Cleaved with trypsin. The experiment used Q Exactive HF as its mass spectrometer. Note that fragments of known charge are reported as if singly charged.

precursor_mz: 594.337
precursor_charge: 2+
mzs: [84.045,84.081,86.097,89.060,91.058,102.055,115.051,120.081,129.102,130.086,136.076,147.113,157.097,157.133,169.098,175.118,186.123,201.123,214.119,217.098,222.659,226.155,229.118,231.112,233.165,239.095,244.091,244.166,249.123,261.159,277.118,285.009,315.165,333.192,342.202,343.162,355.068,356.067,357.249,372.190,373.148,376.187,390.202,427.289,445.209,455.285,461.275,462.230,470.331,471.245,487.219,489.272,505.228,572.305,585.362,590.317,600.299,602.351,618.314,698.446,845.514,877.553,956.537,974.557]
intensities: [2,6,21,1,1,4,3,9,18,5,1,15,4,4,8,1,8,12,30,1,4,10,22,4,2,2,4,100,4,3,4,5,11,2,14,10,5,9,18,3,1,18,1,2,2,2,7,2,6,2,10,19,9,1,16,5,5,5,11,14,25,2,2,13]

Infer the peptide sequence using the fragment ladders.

Given a precursor m/z of 594.337 and a charge of 2+, the neutral mass equals 1186.659 Da.

y ladder (C-terminus first), start = water + proton (19.018):
y1 147.113: +128.095 = K
y2 244.166: +97.053 = P
y3 357.249: +113.083 = L/I
y4 470.331: +113.082 = L/I
y5 585.362: +115.031 = D
y6 698.446: +113.084 = L/I
y7 845.514: +147.068 = F
y8 974.557: +129.043 = E
The whole peptide (MH+) lies 213.11 above the last y ion, matching a gap that could be G + R, or N + V

Starting from a proton (1.007), the b series reads from the N-terminus:
b ion 115.051: +114.044 = maybe N, or G + G
b ion 214.119: +99.068 = V
b ion 343.162: +129.043 = E

Putting the steps together: {114.044}VEFLDLLPK. This is not a full sequence. Mass does not tell L from I, so L stands for either.

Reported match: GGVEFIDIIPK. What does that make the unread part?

- GG: calculated 114.043, observed 114.044
Total: 1186.660 Da calculated, 1186.659 Da from the precursor.

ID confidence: 0.99
Annotated peaks: 244.166: y2, 214.119: b3, 845.514: y7, 229.118: int(VE), 86.097: immonium L/I, 489.272: int(VEFI), 357.249: y3, 376.187: int(VEF), 129.102: y1-H2O, 585.362: y5, 147.113: y1, 342.202: int(IDI), 698.446: y6, 974.557: y8, 201.123: int(VE-CO), 315.165: a4, 226.155: y2-H2O, 343.162: b4, 505.228: int(EFID), 120.081: immonium F, 186.123: a3, 470.331: y4, 84.081: immonium K-NH3, 130.086: y1-NH3, 277.118: int(EF), 249.123: int(EF-CO), 102.055: immonium E, 157.097: int(GV), 372.190: int(EFI-H2O), 261.159: int(FI), 115.051: b2, 233.165: int(FI-CO), 84.045: immonium E-H2O, 455.285: int(IDII), 956.537: y8-H2O, 390.202: int(EFI)